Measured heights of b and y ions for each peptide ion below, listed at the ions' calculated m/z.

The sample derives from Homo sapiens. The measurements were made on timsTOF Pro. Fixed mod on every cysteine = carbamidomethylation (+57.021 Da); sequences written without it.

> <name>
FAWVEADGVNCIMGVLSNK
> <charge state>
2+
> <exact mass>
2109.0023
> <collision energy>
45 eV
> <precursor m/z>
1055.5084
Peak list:
405.192,387 [b3]
461.272,584 [y4]
504.261,561 [b4]
560.340,532 [y5]
617.362,330 [y6]
633.303,1000 [b5]
704.340,526 [b6]
748.402,370 [y7]
819.367,486 [b7]
861.486,416 [y8]
876.389,497 [b8]
975.457,295 [b9]
1021.517,416 [y9]
1135.560,619 [y10]
1234.628,335 [y11]
1249.531,306 [b11]
1291.650,434 [y12]
1406.677,301 [y13]
1477.714,347 [y14]
//

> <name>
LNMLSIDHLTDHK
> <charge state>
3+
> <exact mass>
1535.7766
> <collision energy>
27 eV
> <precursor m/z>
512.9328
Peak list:
284.172,1000 [y2]
359.175,708 [b3]
399.199,657 [y3]
433.212,745 [y7^2+]
500.246,460 [y4]
533.270,993 [y9^2+]
589.812,723 [y10^2+]
613.330,723 [y5]
655.332,628 [y11^2+]
750.389,525 [y6]
865.416,803 [y7]
978.500,445 [y8]
1065.532,599 [y9]
1178.616,555 [y10]
//

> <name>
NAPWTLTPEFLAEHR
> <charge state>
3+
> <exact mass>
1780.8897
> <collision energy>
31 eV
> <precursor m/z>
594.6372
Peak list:
283.140,509 [b3]
312.178,248 [y2]
313.174,1000 [y5^2+]
386.709,780 [y6^2+]
441.220,397 [y3]
499.756,771 [y8^2+]
512.258,500 [y4]
550.280,477 [y9^2+]
625.342,593 [y5]
657.346,421 [y11^2+]
683.351,406 [b6]
772.410,626 [y6]
901.453,238 [y7]
998.505,654 [y8]
1099.553,308 [y9]
1212.637,51 [y10]
1313.685,98 [y11]
//

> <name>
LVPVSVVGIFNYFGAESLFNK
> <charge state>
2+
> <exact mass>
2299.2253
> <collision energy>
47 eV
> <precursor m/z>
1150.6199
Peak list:
595.381,223 [b6]
608.340,873 [y5]
864.555,936 [b9]
865.441,1000 [y8]
1288.730,660 [b12]
1436.684,149 [y12]
1606.790,819 [y14]
//